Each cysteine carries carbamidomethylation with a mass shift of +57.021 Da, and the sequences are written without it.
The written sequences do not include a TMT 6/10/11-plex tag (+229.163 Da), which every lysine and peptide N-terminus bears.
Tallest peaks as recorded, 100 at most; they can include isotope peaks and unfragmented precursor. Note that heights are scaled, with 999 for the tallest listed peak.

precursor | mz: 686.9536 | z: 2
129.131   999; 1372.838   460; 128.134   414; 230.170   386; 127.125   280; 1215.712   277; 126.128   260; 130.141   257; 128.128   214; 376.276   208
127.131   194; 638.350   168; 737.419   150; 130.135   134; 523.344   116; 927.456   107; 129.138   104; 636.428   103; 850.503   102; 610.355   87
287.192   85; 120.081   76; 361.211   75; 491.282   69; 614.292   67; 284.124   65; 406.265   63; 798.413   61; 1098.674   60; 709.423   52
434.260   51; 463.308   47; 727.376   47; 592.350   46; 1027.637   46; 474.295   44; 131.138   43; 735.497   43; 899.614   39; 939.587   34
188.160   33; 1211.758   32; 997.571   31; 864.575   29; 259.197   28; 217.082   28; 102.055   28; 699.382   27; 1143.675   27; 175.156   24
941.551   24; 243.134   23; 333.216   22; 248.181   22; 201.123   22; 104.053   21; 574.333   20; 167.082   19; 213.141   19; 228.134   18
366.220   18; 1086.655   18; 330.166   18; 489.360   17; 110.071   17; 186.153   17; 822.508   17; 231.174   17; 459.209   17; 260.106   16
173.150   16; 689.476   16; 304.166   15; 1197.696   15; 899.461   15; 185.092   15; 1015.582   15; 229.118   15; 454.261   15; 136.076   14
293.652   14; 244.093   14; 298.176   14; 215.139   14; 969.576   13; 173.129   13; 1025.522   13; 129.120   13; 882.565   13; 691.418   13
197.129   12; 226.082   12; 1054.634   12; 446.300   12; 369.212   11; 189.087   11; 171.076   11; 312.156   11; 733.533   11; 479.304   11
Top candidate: MLPLSLLK
Chance of being right: 90%
Runners-up: none
Modifications: only the fixed ones; Chemical formula: C59[13C]8H119N11[15N]2O14S; Mass error: -0.2 ppm; Matched intensity: 52%; Cleavages seen: 5 of 7; Order not fixed by the main ion series: P3-L4, S5-L6
Explained peaks: 376.276 [y1] | 489.360 [y2] | 689.476 [y4] | 899.614 [y6] | 361.211 [b1] | 474.295 [b2] | 333.216 [a1] | 446.300 [a2] | 104.053 [M immonium] | 230.170 [cleaved tag] | 126.128 [tag reporter] | 127.125 [tag reporter] | 127.131 [tag reporter] | 128.128 [tag reporter] | 128.134 [tag reporter] | 129.131 [tag reporter] | 129.138 [tag reporter] | 130.135 [tag reporter] | 130.141 [tag reporter] | 131.138 [tag reporter] | 231.174 [cleaved tag isotope]

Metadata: Biological source: Homo sapiens. Experimental condition: material: esophageal biopsy; multiplexed: Barrett's esophagus, paired adjacent normal and non-Barrett's control biopsies. Proteolysis: trypsin. The measurements were made on Q Exactive HF-X. Note that fragments of known charge are reported as if singly charged.